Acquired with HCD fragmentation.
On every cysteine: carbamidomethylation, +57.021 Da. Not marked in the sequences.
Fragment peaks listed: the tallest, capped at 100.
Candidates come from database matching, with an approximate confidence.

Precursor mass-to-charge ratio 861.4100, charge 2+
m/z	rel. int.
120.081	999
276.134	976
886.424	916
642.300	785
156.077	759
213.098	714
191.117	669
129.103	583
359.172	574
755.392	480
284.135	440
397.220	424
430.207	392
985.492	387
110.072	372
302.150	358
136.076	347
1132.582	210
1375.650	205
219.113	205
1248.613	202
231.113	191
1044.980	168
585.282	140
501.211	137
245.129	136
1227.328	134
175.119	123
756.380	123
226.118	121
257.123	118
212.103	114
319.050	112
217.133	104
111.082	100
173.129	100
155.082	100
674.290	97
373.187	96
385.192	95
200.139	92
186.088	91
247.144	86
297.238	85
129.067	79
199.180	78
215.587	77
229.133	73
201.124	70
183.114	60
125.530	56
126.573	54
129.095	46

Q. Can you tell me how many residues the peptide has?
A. It contains 18 residues.

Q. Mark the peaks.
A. 156.077 is y1 +H; 213.098 is y2 +G; 284.135 is y3 +A; 397.220 is y4 +L; 585.282 is y6 +GM; 642.300 is y7 +G; 755.392 is y8 +L; 886.424 is y9 +M; 985.492 is y10 +V; 1132.582 is y11 +F; 1375.650 is y14 +GAD; 219.113 is b2 +AF; 276.134 is b3 +G; 191.117 is a2; 129.067 is internal GA; 186.088 is internal GAG; 247.144 is internal FV; 257.123 is internal GAGA; 359.172 is internal MLGG; 110.072 is imm. H; 120.081 is imm. F

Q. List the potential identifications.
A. AFGAGADFVMLGGMLAGH (confidence 99%)

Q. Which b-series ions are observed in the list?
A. b2 and b3.